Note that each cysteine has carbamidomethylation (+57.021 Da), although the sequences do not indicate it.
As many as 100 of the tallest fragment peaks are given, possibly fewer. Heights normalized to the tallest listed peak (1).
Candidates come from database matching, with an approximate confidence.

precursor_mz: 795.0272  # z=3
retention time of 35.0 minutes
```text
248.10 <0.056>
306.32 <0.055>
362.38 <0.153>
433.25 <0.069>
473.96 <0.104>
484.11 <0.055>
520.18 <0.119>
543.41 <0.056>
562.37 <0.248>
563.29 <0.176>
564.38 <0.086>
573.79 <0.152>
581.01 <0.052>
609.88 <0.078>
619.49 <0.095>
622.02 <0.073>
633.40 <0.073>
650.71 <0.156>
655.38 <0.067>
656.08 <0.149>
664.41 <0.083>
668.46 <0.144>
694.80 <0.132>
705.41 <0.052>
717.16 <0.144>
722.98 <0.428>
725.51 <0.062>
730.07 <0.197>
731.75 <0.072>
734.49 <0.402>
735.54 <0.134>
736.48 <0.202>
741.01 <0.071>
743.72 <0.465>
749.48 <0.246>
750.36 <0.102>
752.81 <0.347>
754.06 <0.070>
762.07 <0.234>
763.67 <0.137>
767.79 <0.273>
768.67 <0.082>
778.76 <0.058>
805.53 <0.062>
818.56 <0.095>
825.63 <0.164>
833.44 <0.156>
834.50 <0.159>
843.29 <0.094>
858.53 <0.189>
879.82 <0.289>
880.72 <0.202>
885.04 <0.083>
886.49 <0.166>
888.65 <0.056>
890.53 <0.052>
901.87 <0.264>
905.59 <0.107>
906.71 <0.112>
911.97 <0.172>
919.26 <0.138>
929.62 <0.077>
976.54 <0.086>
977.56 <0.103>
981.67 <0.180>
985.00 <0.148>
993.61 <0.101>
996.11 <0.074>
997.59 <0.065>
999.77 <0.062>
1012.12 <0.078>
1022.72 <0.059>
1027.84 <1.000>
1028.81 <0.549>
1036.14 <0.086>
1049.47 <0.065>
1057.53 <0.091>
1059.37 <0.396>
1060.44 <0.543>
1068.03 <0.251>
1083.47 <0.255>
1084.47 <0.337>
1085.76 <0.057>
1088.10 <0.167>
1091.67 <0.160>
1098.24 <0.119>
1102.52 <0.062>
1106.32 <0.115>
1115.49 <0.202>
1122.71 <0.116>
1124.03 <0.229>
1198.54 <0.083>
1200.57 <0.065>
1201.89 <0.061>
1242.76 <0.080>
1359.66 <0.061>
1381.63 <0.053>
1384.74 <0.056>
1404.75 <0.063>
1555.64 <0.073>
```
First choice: HQGVM[Oxidation]VGM[Oxidation]GQKDSYVGDEAQSK (0.75); another sequence or form (0.25)
Measured neutral mass: 2382.060 Da
Peaks accounted for: 362.38 [y3] | 433.25 [y4] | 562.37 [y5] | 734.49 [y7] | 833.44 [y8] | 1083.47 [y10] | 1198.54 [y11] | 858.53 [y16^2] | 981.67 [y18^2] | 1059.37 [y20^2] | 668.46 [b6] | 725.51 [b7] | 929.62 [b9] | 1057.53 [b10] | 694.80 [b13^2] | 825.63 [b15^2] | 248.10 [b2-H2O] | 306.32 [b3-NH3] | 735.54 [y7 isotope]

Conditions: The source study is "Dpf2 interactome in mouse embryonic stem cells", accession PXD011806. The material is from Mus musculus. Formaldehyde cross-linking, high-salt lysis, FLAG affinity purification, 3xFLAG peptide elution, SDS-PAGE with whole lanes cut into 7-24 bands, in-gel trypsin digestion. Sample details: strain: E14; material: embryonic stem cells; extract: formaldehyde cross-linked FLAG affinity purification eluate, all gel bands. Proteolytic enzyme: trypsin. The instrument in this experiment was LTQ Orbitrap Velos; ions were fragmented by CID. MS2 resolution: low (0.5 m/z tolerance).